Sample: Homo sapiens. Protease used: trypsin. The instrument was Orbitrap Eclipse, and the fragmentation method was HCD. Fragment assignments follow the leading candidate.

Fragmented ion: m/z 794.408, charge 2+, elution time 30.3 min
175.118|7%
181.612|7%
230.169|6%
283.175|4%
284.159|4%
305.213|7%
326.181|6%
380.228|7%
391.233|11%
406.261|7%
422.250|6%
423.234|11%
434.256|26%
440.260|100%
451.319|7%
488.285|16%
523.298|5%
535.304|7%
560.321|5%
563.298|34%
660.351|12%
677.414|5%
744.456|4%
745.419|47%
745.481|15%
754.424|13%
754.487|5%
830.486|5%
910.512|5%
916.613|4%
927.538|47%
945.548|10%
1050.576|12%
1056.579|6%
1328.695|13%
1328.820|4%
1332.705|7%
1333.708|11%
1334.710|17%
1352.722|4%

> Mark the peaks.
175.118 is y1; 440.260 is y4; 434.256 is b1; 563.298 is b2; 660.351 is b3; 326.181 is y3-NH3; 422.250 is y4-H2O; 423.234 is y4-NH3; 523.298 is y5-H3PO4; 830.486 is y8-H3PO4; 927.538 is y9-H3PO4; 1056.579 is y10-H3PO4; 1050.576 is b7-H3PO4; 406.261 is a1; 535.304 is a2; 745.419 is parent-H3PO4^2+; 305.213 is intact tag

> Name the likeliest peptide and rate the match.
(tmtpro)-EEPPPLT(ph)PPAR, near certain